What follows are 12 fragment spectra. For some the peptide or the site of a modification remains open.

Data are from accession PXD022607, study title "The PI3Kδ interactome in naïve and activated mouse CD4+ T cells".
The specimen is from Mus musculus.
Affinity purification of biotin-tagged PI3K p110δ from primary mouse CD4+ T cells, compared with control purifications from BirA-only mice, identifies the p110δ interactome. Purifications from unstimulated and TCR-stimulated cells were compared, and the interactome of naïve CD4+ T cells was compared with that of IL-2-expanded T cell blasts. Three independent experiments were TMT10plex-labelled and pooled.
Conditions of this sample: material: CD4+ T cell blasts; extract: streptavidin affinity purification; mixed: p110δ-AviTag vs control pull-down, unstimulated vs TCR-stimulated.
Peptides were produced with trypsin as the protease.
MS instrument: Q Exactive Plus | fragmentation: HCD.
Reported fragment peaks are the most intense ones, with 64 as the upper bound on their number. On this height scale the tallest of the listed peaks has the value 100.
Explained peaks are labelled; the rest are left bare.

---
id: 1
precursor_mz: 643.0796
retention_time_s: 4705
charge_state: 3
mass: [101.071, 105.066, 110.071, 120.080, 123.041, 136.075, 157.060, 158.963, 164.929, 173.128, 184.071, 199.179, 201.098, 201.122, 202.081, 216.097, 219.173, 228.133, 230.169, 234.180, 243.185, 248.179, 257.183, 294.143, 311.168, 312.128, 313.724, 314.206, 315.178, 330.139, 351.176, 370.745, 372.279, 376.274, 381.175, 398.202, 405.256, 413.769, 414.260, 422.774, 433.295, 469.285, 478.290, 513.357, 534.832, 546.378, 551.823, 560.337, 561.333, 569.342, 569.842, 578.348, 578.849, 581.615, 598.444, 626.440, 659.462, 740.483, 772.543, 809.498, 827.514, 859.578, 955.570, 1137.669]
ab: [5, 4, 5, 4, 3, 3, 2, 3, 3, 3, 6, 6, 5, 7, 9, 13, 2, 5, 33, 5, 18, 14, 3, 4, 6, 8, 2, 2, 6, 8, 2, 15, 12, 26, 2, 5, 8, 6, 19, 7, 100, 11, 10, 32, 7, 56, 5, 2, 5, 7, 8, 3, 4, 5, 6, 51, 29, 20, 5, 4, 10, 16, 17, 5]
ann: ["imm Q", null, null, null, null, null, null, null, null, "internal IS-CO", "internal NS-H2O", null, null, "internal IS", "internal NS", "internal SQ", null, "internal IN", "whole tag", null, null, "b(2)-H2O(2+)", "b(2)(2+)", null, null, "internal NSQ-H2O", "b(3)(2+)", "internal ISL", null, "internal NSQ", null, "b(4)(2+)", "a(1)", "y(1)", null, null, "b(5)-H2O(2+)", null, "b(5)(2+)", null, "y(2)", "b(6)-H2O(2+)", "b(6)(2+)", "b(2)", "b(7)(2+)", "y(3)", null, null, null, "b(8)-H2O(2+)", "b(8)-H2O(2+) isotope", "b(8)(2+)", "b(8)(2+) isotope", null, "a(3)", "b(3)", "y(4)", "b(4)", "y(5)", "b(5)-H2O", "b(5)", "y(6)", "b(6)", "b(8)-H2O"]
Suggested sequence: [TMT6plex]-K[Acetyl]LINSQISLLIGK[TMT6plex]
Chance of being right: 90%

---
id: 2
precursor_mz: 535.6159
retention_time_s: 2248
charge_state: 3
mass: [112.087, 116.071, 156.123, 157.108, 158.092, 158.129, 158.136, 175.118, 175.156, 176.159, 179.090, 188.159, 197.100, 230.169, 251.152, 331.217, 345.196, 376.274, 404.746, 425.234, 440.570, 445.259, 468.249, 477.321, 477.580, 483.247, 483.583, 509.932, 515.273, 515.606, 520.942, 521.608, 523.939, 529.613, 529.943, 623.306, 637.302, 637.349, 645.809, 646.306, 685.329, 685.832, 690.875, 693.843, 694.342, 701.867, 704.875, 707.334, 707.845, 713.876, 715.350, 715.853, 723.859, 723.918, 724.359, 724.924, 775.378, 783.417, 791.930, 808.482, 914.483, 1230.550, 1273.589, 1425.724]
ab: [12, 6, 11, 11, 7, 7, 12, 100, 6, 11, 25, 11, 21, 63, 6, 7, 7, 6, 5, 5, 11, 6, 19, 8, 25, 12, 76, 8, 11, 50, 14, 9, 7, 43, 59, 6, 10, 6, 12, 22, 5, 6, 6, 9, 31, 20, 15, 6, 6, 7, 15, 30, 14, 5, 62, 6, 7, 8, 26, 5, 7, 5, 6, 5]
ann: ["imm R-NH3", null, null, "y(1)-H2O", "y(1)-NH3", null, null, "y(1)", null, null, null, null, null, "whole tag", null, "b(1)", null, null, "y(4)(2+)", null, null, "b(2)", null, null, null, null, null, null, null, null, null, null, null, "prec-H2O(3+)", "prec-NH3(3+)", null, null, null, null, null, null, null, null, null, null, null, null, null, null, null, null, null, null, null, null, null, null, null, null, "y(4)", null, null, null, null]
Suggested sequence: [TMT6plex]-TNNSEK[TMT6plex]FER plus a sodium ion in place of a proton (+21.982 Da), site not determined
Chance of being right: 90%

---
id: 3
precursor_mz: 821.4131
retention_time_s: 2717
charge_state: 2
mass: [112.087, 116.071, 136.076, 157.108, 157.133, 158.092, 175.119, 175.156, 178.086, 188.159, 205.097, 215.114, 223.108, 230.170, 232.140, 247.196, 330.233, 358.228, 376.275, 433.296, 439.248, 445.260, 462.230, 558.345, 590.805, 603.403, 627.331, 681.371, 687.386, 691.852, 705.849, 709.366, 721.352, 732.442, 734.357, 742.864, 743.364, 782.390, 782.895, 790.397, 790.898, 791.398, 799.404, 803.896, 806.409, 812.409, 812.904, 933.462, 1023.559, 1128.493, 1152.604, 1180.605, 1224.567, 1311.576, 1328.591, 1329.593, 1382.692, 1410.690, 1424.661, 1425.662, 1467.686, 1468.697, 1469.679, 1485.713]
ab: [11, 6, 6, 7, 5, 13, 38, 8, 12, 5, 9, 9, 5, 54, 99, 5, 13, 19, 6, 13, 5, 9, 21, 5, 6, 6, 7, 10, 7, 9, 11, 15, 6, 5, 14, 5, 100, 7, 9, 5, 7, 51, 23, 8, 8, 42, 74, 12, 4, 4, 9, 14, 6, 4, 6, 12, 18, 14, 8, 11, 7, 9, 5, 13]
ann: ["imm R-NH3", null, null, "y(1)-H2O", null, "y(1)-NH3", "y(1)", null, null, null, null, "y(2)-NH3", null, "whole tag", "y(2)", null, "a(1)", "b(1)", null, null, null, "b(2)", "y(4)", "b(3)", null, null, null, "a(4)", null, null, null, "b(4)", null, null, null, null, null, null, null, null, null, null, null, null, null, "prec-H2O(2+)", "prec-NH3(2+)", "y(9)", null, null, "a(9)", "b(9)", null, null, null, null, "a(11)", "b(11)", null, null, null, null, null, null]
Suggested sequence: [TMT6plex]-QSLEASLAETEGR with a sodium ion in place of a proton (+21.982 Da) (unlocalised)
Chance of being right: 90%

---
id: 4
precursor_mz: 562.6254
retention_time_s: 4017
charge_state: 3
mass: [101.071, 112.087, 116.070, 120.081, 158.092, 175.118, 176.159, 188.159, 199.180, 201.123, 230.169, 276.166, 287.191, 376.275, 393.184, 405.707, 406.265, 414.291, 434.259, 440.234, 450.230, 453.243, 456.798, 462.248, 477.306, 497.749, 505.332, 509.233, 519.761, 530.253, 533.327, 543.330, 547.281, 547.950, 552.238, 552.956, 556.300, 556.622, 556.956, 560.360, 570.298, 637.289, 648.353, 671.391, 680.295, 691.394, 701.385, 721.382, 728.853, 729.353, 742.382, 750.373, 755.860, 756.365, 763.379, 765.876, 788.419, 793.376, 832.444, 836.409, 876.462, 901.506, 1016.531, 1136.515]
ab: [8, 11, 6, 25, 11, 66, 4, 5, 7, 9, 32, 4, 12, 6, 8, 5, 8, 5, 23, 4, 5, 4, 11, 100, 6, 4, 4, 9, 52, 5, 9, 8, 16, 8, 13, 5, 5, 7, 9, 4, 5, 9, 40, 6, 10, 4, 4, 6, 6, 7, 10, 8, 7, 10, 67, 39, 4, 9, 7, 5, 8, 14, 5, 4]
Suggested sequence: unknown

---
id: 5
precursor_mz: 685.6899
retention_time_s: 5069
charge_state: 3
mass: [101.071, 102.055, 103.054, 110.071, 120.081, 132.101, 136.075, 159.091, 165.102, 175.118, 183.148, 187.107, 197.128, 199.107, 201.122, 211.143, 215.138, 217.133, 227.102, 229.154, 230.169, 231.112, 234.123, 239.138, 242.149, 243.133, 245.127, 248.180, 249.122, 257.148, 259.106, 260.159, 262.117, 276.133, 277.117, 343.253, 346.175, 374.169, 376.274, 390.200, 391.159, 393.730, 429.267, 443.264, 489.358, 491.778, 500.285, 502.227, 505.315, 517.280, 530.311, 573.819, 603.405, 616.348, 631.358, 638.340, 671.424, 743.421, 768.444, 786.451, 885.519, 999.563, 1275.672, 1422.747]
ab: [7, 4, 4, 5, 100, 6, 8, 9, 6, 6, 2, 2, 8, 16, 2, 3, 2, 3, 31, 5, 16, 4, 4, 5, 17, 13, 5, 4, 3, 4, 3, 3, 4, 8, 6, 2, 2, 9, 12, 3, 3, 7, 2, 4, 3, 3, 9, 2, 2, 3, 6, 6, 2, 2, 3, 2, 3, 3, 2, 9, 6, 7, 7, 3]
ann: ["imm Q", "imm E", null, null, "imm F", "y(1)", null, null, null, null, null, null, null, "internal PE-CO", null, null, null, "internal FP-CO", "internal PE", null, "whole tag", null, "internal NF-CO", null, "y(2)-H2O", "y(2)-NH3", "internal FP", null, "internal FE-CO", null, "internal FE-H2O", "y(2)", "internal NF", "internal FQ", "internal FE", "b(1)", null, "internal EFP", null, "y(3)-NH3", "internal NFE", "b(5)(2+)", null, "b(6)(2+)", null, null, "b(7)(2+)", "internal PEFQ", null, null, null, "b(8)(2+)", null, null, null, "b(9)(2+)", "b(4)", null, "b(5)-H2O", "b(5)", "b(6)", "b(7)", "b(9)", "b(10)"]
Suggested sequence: [TMT6plex]-LTGK[Acetyl]DVNFEFPEFQL
Chance of being right: 80%

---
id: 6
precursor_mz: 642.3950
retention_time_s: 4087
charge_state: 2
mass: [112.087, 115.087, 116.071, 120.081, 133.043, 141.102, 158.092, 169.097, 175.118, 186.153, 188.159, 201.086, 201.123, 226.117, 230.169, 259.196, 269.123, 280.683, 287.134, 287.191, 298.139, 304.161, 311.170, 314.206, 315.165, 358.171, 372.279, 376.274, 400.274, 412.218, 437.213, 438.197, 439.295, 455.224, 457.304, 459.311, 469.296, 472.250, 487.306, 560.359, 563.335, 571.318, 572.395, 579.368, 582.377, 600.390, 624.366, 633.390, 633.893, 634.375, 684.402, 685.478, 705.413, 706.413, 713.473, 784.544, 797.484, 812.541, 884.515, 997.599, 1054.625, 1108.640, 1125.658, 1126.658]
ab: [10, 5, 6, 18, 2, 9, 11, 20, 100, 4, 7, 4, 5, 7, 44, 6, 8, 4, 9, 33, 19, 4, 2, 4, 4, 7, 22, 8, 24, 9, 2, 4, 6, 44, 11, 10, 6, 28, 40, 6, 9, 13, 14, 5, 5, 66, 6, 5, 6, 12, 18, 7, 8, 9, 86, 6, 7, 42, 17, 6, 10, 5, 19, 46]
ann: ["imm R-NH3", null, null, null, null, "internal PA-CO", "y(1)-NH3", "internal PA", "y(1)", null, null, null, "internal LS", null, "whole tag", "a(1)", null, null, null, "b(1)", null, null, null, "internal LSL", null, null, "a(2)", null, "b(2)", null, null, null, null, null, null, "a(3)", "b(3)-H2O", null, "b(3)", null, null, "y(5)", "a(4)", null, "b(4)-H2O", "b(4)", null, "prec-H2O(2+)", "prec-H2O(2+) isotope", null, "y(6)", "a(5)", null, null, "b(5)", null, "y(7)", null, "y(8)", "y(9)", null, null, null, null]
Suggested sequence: [TMT6plex]-GLSLILDPAR
Chance of being right: 75%

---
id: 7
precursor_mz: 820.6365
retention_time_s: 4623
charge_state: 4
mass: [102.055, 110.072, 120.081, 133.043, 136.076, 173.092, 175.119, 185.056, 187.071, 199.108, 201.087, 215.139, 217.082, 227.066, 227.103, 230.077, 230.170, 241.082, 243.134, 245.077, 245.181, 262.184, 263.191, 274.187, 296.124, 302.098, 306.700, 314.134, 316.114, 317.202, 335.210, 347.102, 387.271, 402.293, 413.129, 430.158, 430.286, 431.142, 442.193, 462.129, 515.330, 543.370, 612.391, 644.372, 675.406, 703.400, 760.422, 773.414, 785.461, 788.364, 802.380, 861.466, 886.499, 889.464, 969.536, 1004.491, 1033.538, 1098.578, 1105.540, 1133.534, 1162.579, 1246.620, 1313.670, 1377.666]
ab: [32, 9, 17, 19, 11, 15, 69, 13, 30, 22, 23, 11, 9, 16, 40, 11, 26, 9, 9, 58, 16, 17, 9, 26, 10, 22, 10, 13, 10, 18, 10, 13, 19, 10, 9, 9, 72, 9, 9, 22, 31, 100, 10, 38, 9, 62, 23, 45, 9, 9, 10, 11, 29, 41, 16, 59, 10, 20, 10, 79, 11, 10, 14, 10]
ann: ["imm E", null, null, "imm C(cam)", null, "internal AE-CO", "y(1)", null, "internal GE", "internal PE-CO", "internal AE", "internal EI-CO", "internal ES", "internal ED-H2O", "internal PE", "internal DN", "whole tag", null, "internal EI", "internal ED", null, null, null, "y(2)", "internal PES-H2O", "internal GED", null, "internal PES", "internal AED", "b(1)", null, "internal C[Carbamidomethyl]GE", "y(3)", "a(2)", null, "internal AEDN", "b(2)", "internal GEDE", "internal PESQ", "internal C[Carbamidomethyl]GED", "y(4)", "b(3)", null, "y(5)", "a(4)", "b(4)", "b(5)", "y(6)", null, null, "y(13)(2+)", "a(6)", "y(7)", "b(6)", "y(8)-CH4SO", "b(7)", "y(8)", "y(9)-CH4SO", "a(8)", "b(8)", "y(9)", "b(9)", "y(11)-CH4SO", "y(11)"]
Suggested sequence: [TMT6plex]-SILC[Carbamidomethyl]GEDEIAEDNPESQEM[Oxidation]LEEQLVR picked at isotope +1
Chance of being right: 95%

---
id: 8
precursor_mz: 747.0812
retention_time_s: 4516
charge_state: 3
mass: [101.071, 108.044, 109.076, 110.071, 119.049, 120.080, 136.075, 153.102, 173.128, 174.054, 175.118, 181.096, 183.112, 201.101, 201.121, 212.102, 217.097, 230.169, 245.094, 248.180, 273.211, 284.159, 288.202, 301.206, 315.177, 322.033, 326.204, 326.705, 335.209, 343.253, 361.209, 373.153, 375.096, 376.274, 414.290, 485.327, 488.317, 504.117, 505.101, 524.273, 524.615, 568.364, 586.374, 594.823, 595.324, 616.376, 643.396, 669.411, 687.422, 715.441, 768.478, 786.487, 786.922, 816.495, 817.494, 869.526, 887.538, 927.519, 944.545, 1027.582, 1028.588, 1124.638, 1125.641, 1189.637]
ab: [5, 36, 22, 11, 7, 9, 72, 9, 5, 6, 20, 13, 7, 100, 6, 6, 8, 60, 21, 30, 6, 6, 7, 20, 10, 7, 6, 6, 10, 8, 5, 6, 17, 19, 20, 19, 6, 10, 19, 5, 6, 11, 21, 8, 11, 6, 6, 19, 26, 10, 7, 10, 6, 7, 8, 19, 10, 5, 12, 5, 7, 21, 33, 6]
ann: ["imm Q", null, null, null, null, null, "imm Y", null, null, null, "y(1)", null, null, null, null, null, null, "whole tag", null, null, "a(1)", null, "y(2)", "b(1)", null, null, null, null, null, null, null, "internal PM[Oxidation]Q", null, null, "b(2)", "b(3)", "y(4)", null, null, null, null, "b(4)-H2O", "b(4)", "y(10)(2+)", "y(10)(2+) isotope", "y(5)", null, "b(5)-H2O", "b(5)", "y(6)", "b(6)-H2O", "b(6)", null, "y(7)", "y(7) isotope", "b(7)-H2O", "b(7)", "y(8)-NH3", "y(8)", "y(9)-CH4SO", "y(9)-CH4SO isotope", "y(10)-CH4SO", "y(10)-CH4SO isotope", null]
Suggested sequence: [TMT6plex]-AIATTVTYPM[Oxidation]QTVQSILR picked at isotope +1
Chance of being right: 98%

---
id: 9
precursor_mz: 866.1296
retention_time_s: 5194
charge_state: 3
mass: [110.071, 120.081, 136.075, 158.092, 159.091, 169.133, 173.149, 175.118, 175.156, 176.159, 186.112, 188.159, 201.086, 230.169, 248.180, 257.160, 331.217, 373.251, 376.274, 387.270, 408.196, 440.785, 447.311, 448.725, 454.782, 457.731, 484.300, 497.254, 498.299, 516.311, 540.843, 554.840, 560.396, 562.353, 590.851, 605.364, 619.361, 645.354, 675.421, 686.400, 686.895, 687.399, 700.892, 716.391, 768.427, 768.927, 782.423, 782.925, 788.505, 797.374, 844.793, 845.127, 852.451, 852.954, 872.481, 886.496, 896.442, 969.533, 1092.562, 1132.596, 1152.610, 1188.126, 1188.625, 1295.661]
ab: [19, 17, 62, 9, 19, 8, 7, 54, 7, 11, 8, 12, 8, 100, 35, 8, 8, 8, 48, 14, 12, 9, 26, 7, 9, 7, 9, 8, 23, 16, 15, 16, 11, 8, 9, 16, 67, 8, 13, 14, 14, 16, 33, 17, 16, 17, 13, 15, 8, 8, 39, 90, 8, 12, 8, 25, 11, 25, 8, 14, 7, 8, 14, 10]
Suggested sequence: not identified

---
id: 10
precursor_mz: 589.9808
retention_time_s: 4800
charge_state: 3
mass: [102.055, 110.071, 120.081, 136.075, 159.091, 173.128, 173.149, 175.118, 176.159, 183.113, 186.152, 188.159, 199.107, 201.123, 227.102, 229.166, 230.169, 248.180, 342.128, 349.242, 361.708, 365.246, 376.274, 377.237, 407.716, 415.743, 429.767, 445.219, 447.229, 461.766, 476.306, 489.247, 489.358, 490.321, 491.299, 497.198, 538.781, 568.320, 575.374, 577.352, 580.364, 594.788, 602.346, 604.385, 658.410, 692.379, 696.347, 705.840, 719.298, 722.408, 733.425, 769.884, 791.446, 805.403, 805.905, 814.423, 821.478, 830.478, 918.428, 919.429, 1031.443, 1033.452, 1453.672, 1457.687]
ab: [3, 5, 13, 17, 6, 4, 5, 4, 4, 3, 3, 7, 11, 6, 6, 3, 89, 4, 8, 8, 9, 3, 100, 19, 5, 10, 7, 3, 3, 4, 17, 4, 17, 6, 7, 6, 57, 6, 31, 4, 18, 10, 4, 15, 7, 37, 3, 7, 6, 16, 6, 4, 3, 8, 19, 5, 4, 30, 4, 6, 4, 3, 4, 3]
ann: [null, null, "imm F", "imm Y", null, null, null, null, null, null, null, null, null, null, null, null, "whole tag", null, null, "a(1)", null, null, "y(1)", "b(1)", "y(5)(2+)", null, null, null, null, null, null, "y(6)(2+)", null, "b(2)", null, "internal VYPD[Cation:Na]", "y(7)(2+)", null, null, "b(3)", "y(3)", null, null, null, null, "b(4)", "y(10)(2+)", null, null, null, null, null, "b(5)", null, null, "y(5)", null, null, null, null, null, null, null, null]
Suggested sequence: [TMT6plex]-FLSDVYPDGFK[TMT6plex] with a sodium ion in place of a proton (+21.982 Da) (unlocalised)
Chance of being right: 90%

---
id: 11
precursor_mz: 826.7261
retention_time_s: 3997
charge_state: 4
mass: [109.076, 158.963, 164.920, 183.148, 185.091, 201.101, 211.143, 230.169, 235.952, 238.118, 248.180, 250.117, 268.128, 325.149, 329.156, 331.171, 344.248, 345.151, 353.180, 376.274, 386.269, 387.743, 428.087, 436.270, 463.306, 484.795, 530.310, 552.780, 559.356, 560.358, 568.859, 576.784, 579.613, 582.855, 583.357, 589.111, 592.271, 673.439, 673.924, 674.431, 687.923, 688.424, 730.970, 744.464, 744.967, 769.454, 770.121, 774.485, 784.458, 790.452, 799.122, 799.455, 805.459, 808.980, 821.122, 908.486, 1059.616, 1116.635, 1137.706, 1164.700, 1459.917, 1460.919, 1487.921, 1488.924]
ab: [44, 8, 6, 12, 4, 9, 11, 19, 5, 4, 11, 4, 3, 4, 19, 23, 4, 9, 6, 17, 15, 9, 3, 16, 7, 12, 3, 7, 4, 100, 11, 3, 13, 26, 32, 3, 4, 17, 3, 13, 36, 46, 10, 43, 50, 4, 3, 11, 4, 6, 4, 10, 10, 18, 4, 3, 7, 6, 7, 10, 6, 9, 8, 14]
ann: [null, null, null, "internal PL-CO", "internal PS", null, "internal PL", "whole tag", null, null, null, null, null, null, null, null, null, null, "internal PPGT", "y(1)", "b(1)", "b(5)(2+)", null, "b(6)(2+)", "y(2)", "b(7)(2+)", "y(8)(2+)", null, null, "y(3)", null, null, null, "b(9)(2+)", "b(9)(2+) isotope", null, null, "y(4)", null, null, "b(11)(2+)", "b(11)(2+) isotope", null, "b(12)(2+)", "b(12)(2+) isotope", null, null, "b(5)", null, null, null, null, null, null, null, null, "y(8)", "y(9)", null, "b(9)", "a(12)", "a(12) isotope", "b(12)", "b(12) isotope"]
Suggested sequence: [TMT6plex]-RPPPPPPPVPLLPPGTTSSAGPSTTLPSK[TMT6plex] picked at isotope +2
Chance of being right: 90%

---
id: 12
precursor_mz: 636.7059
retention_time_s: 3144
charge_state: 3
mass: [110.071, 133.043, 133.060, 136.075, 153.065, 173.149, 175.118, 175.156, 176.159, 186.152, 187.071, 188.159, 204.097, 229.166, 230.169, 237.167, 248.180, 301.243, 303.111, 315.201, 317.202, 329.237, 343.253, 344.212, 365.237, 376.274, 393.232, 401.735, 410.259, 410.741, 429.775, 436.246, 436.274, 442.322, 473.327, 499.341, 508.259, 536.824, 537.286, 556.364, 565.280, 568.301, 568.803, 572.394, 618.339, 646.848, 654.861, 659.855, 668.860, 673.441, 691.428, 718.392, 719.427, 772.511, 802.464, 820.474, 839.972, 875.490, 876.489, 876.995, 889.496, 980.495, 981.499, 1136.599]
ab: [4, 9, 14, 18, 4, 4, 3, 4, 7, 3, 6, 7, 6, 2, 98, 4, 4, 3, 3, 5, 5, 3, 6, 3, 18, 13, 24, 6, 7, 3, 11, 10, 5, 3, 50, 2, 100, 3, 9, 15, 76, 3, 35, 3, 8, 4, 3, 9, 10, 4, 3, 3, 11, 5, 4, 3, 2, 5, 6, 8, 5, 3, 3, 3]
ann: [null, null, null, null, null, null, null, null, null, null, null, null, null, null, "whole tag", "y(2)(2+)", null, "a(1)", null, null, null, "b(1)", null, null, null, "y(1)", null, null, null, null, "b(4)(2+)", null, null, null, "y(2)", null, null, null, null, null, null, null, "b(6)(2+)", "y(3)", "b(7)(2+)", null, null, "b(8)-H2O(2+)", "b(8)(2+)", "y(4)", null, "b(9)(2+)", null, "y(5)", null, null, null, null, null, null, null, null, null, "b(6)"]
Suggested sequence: [TMT6plex]-VK[TMT6plex]GDM[Dioxidation]DVTVPK[TMT6plex]
Chance of being right: 90%